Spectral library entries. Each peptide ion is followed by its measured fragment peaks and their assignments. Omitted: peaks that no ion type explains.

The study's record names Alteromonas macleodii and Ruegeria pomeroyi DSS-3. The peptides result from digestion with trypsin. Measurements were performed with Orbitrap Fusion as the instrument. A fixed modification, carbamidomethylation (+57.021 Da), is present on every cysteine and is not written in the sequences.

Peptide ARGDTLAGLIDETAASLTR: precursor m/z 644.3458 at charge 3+
171.113, 8.4 [internal GL]
173.092, 8.3 [internal TA]
175.119, 32.0 [y1]
201.123, 10.1 [internal SL]
229.117, 11.9 [internal ID]
242.149, 14.8 [internal LAG]
245.076, 16.4 [internal DE]
276.166, 9.1 [y2]
389.249, 11.1 [y3]
476.283, 30.1 [y4]
501.242, 7.7 [b5]
547.319, 55.2 [y5]
614.325, 16.5 [b6]
618.356, 41.5 [y6]
657.371, 8.6 [a7]
685.363, 19.2 [b7]
714.385, 8.6 [a8]
719.402, 40.8 [y7]
742.383, 100.0 [b8]
827.474, 34.3 [a9]
830.434, 10.5 [y8-H2O]
848.445, 33.7 [y8]
855.467, 82.4 [b9]
945.464, 11.4 [y9-H2O]
963.473, 76.2 [y9]
968.555, 14.1 [b10]
1076.556, 16.5 [y10]
1083.577, 10.2 [b11]
Confidence: very strong

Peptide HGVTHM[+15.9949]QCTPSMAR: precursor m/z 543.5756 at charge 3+
175.119, 24.0 [y1]
195.088, 22.0 [b2]
266.634, 19.0 [b5 2+]
294.156, 13.9 [b3]
377.193, 12.3 [y3]
522.241, 21.1 [precursor-CH4SO 3+]
532.265, 14.0 [b5]
561.282, 100.0 [y5]
662.332, 18.4 [y6]
822.359, 43.0 [y7]
950.414, 17.9 [y8]
Confidence: very strong

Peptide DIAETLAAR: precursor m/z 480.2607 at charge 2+
157.133, 36.8 [internal IA-CO]
158.092, 3.9 [y1-NH3]
173.092, 4.8 [internal AE-CO]
175.119, 19.5 [y1]
183.077, 2.2 [internal AE-H2O]
185.128, 14.3 [internal IA]
201.087, 7.4 [internal AE]
201.123, 100.0 [a2]
215.139, 4.6 [internal TL]
229.117, 24.9 [b2]
246.156, 3.1 [y2]
284.123, 2.5 [internal AET-H2O]
302.134, 4.0 [internal AET]
317.193, 7.7 [y3]
430.277, 8.4 [y4]
531.324, 26.5 [y5]
642.356, 3.0 [y6-H2O]
660.366, 19.5 [y6]
713.392, 4.0 [y7-H2O]
731.403, 62.1 [y7]
Confidence: very strong

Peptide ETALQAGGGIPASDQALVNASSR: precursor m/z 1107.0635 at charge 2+
175.119, 3.2 [y1]
213.087, 3.7 [b2-H2O]
242.150, 4.3 [internal LQ]
284.124, 9.0 [b3-H2O]
302.134, 11.6 [b3]
313.186, 4.7 [internal ALQ]
349.182, 5.1 [y3]
369.212, 4.9 [internal IPAS]
397.209, 4.9 [b4-H2O]
414.235, 3.0 [internal TALQ]
415.218, 4.3 [b4]
420.219, 4.3 [y4]
525.269, 5.2 [b5-H2O]
534.263, 15.2 [y5]
543.279, 3.8 [b5]
596.303, 7.2 [b6-H2O]
614.312, 4.2 [b6]
633.331, 8.7 [y6]
658.328, 2.9 [y13 2+]
746.414, 4.0 [y7]
767.366, 5.2 [b9-H2O]
785.377, 8.1 [b9]
817.454, 3.0 [y8]
880.449, 3.4 [b10-H2O]
898.459, 3.6 [b10]
945.511, 13.2 [y9]
1060.538, 2.8 [y10]
1147.569, 5.5 [y11]
1218.596, 2.8 [y12]
1297.643, 3.4 [y13-H2O]
1298.633, 5.8 [y13-NH3]
1315.659, 100.0 [y13]
1428.745, 3.4 [y14]
1485.763, 7.0 [y15]
1542.789, 6.9 [y16]
1599.807, 21.5 [y17]
1670.848, 16.6 [y18]
1798.899, 3.0 [y19]
Confidence: very strong

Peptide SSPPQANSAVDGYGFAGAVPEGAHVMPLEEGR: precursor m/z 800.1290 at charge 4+
175.119, 6.7 [y1]
177.102, 7.9 [internal GF-CO]
200.103, 12.8 [internal QA]
205.097, 6.9 [internal GF]
227.102, 5.5 [internal PE]
232.140, 9.3 [y2]
323.172, 10.4 [internal PPQ]
355.161, 7.3 [internal PEGA]
394.208, 6.6 [internal PPQA]
492.219, 10.6 [internal PEGAH]
508.250, 7.1 [internal PPQAN]
534.268, 10.2 [y9 2+]
591.289, 13.8 [internal PEGAHV]
595.281, 5.4 [internal PPQANS]
700.361, 34.9 [y6]
711.343, 100.0 [y13 2+]
760.880, 15.9 [y14 2+]
824.908, 34.0 [y16 2+]
831.402, 26.9 [y7]
840.391, 6.2 [b9]
860.426, 16.6 [y17 2+]
930.469, 17.7 [y8]
939.448, 8.0 [b10]
962.469, 9.7 [y19 2+]
1067.529, 15.8 [y9]
1195.586, 6.8 [y11]
1421.682, 46.6 [y13]
Confidence: very strong